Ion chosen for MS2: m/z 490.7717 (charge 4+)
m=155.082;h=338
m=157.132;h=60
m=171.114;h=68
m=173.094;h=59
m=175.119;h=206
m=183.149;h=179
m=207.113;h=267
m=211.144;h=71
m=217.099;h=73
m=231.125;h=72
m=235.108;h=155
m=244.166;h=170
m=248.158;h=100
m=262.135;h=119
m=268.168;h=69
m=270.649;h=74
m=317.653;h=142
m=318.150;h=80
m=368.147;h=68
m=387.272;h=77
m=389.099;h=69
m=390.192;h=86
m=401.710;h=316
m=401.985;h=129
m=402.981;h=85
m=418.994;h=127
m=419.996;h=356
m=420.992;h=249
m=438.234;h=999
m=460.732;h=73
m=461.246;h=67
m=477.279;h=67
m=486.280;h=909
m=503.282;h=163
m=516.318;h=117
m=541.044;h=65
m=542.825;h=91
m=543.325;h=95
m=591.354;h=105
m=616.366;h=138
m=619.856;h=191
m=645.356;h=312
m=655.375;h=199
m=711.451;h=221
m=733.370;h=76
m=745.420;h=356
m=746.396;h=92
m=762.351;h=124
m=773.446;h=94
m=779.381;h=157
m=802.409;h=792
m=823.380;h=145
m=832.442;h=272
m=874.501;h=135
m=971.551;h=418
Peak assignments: y1 = 175.119; b4(2+) = 262.135; GPL internal = 268.168; b5-17(2+) = 317.653; y3 = 387.272; b7(2+) = 390.192; y8-18(2+) = 477.279; y8(2+) = 486.280; y4 = 516.318; y9(2+) = 542.825; y9(2+) M+1 = 543.325; y10(2+) = 591.354; y11(2+) = 619.856; y5 = 645.356; y12(2+) = 655.375; b7-17 = 762.351; y6 = 773.446; b7 = 779.381; y7 = 874.501; y8 = 971.551
Putative IDs:
* KHQEQAGPLPTKEEIVR 99%
Modifications: none; Precursor mass error: +2.0 ppm; Matched intensity: 36%; From protein: DUF505 domain-containing protein (aq_752, O66955); Residues: 309-325; Organism: Aquifex aeolicus; Observed mass: 1959.058 Da; Order not shown by the fragments: K1-E4, I15-V16

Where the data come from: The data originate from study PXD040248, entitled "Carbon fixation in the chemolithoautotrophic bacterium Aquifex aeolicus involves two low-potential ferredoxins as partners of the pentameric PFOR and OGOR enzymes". The sample originates from Aquifex aeolicus. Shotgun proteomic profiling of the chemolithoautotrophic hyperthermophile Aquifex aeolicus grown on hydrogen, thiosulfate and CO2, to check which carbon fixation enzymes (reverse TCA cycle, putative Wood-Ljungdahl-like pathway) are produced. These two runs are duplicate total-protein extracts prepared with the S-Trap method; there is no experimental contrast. Sample conditions: strain: VF5; material: cells; medium: SME mineral medium with H2/CO2 and thiosulfate; time: late exponential phase; extract: soluble fraction. Protein digestion was performed with trypsin. Data were collected with HCD fragmentation on Q Exactive.